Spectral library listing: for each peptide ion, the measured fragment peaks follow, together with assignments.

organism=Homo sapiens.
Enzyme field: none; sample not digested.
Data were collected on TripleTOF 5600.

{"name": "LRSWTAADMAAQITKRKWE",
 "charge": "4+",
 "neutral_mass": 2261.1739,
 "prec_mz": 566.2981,
 "peakList": {"1618.857": [0.240, "y14"], "1476.746": [1.000, "y12"], "1361.678": 0.380, "1230.699": [0.932, "y10"], "1159.664": [0.541, "y9"], "1088.638": 0.196, "1088.617": [0.185, "y8"], "1070.600": [0.096, "y8-H2O"], "960.581": 0.251, "960.558": [0.209, "y7"], "901.462": [0.497, "b8"], "847.491": [0.420, "y6"], "786.438": 0.120, "786.419": [0.254, "b7"], "774.925": [0.086, "y13²⁺ 13C"], "774.412": [0.513, "y13²⁺"], "758.429": [0.109, "a7"], "746.432": [0.121, "y5"], "739.411": 0.086, "715.392": [0.617, "b6"], "697.398": [0.126, "b6-H2O"], "687.402": [0.274, "a6"], "681.385": [0.204, "y11²⁺"], "644.356": [0.431, "b5"], "626.346": [0.348, "b5-H2O"], "618.346": [0.086, "y4"], "600.326": [0.115, "y4-H2O"], "568.323": 0.125, "543.316": 0.143, "543.299": [0.119, "b4"], "515.305": [0.258, "a4"], "497.286": 0.158, "318.112": [0.167, "int. ADM"], "270.192": [0.086, "b2"], "259.121": 0.288, "253.166": [0.135, "b2-NH3"], "247.073": [0.129, "int. DM"], "219.079": [0.109, "int. DM-CO"], "159.089": [0.083, "immonium W"], "104.053": [0.119, "immonium M"]}}
Reliability: 0.99

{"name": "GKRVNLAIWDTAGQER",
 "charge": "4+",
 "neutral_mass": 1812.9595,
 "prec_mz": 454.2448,
 "peakList": {"1812.900": 0.260, "1812.866": 0.176, "1236.676": [0.187, "b11-H2O"], "1153.663": [0.212, "b10"], "1024.627": 0.119, "863.432": 0.105, "863.415": 0.105, "852.563": 0.308, "852.550": 0.159, "852.536": [0.518, "b8"], "824.553": [0.113, "a8"], "739.477": 0.227, "739.457": [0.295, "b7"], "711.485": 0.112, "711.465": [0.249, "a7"], "661.333": [0.137, "y6"], "627.862": [0.152, "b11²⁺"], "618.852": [0.143, "b11-H2O²⁺"], "577.339": 0.279, "577.323": [0.135, "b10²⁺"], "560.295": 0.258, "560.282": [0.508, "y5"], "560.271": 0.285, "560.262": 0.218, "519.817": [0.122, "b9²⁺"], "489.248": [1.000, "y4"], "489.234": 0.784, "489.216": 0.224, "449.749": [0.212, "precursor-H2O⁴⁺"], "449.739": 0.155, "432.232": [0.143, "y3"], "415.188": [0.126, "y3-NH3"], "412.771": 0.110, "385.288": 0.154, "304.160": [0.114, "y2"], "175.115": [0.171, "y1"], "159.089": [0.202, "immonium W"], "136.074": 0.190, "130.070": 0.139, "120.078": 0.145}}
Reliability: 0.99

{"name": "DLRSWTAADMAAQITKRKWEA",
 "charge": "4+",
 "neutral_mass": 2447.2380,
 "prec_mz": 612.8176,
 "peakList": {"2447.240": 1.000, "1836.149": 0.166, "1689.927": 0.180, "1618.924": 0.128, "1618.894": 0.328, "1547.873": 0.225, "1547.819": 0.593, "1547.791": [0.698, "y13"], "1432.838": 0.230, "1301.732": [0.471, "y11"], "1301.715": 0.267, "1230.692": [0.467, "y10"], "1223.633": 0.147, "1223.613": 0.234, "1159.659": [0.139, "y9"], "1031.624": 0.183, "1031.592": [0.251, "y8"], "1016.508": 0.171, "1016.474": [0.321, "b9"], "918.537": 0.259, "918.517": [0.271, "y7"], "901.457": [0.198, "b8"], "845.453": 0.196, "845.436": [0.155, "y15²⁺"], "830.439": 0.213, "830.418": [0.367, "b7"], "830.397": 0.228, "809.922": [0.414, "y14²⁺"], "759.393": 0.194, "759.380": [0.243, "b6"], "759.368": 0.156, "741.389": 0.161, "741.376": [0.268, "b6-H2O"], "741.359": 0.165, "716.896": [0.310, "y12²⁺"], "658.329": [0.229, "b5"], "651.368": [0.243, "y11²⁺"], "630.334": [0.242, "a5"], "401.235": 0.135, "130.064": 0.324}}
Reliability: 0.99